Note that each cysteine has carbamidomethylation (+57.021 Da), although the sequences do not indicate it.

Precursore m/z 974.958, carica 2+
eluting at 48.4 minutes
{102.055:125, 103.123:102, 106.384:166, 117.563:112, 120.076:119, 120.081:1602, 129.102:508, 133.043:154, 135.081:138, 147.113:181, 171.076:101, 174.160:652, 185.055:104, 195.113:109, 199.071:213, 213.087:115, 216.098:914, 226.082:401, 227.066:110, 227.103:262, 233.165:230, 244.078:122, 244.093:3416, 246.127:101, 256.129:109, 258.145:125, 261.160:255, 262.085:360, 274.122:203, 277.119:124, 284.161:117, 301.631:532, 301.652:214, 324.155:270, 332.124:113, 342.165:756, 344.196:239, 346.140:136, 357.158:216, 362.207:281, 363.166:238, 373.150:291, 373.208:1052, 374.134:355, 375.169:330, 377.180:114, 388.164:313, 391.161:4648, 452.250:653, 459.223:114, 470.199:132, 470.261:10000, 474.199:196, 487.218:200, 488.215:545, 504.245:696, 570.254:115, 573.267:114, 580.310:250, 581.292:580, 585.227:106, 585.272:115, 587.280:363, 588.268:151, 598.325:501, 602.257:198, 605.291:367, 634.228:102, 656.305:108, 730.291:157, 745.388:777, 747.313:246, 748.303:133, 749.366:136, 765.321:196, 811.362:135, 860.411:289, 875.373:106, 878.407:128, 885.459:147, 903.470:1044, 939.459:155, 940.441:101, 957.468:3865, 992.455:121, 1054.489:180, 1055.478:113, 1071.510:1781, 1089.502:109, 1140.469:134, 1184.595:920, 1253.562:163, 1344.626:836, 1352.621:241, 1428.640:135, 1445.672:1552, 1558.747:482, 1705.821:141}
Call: NEFLTCLNPDFQPPEK (confidence 99%)
Modifications: only the fixed ones
Formula: C87H129N21O28S
Monoisotopic mass: 1947.9037 Da
Matched intensity: 86%
Cleavages seen: 13 of 15
Observed mass: 1947.901 Da
Residues whose order the peaks leave open: N1-E2, P14-E15
Fragment ions:
* 102.055 = imm E
* 120.081 = imm F
* 129.102 = y1-H2O
* 133.043 = imm C(cam)
* 147.113 = y1
* 195.113 = internal PP
* 213.087 = internal PD
* 216.098 = a2
* 226.082 = b2-H2O
* 227.066 = b2-NH3
* 227.103 = internal PE
* 233.165 = internal FL-CO
* 244.093 = b2
* 246.127 = internal CL-CO
* 258.145 = y2-H2O
* 261.160 = internal FL
* 262.085 = internal TC
* 274.122 = internal CL
* 277.119 = internal EF
* 324.155 = internal PPE
* 344.196 = internal FLT-H2O
* 357.158 = internal LTC-H2O
* 362.207 = internal FLT
* 363.166 = a3
* 373.150 = b3-H2O
* 373.208 = y3
* 374.134 = b3-NH3
* 375.169 = internal LTC
* 388.164 = internal CLN
* 391.161 = b3
* 452.250 = y4-H2O
* 470.261 = y4
* 474.199 = internal NPDF
* 487.218 = b4-NH3
* 488.215 = internal PDFQ
* 504.245 = b4
* 580.310 = y5-H2O
* 581.292 = y5-NH3
* 587.280 = b5-H2O
* 588.268 = b5-NH3
* 598.325 = y5
* 605.291 = b5
* 745.388 = y6
* 747.313 = b6-H2O
* 748.303 = b6-NH3
* 765.321 = b6
* 860.411 = y7
* 878.407 = b7
* 939.459 = y8-H2O
* 940.441 = y8-NH3
* 957.468 = y8
* 992.455 = b8
* 1054.489 = y9-NH3
* 1071.510 = y9
* 1089.502 = b9
* 1184.595 = y10
* 1344.626 = y11
* 1428.640 = y12-NH3
* 1445.672 = y12
* 1558.747 = y13
* 1705.821 = y14

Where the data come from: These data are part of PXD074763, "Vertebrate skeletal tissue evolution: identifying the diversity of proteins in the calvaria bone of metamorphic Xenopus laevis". Sample: Xenopus laevis. Sample conditions: material: calvaria bone (frontoparietal); time: stage NF60 (metamorphic tadpole). Proteins were proteolysed with trypsin. Acquired on Q Exactive HF-X with HCD.